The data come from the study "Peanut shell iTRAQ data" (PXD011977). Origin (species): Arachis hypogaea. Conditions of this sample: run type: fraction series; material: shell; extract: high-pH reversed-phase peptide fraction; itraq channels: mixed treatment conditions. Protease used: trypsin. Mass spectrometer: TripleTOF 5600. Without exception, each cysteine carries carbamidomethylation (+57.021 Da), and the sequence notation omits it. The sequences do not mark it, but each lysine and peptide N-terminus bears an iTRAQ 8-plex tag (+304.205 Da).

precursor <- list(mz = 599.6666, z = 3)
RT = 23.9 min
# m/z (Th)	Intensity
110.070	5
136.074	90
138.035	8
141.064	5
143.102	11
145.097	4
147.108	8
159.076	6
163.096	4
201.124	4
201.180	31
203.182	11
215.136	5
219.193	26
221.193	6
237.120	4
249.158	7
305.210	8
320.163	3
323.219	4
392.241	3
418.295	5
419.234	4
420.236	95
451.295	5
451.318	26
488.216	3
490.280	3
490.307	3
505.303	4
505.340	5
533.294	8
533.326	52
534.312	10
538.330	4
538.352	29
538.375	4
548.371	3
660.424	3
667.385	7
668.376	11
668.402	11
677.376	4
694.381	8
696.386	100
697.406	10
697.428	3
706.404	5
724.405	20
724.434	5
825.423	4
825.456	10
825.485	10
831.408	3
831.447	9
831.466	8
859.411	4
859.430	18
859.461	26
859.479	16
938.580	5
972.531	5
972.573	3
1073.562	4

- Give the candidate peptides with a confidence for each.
  DIYYITGESK (very high)

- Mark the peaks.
  451.318 y1 | 538.352 y2 | 667.385 y3 | 724.405 y4 | 825.456 y5 | 420.236 b1 | 533.326 b2 | 696.386 b3 | 859.461 b4 | 972.531 b5 | 1073.562 b6 | 706.404 y4-H2O | 392.241 a1 | 668.402 a3 | 831.447 a4 | 141.064 int TG-H2O | 159.076 int TG | 215.136 int IT | 136.074 imm Y | 305.210 tag ion

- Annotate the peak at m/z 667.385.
  The identity of the m/z 667.385 peak is y3: the last 3 residues (ESK), charge 1+.

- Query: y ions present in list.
  y1, y2, y3, y4 and y5.

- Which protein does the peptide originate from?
  Histidine kinase/HSP90-like ATPase domain-containing protein (Ahy_A07g031110, A0A445C2X2), residues 461 to 470 (other genes whose proteins hold it: 3).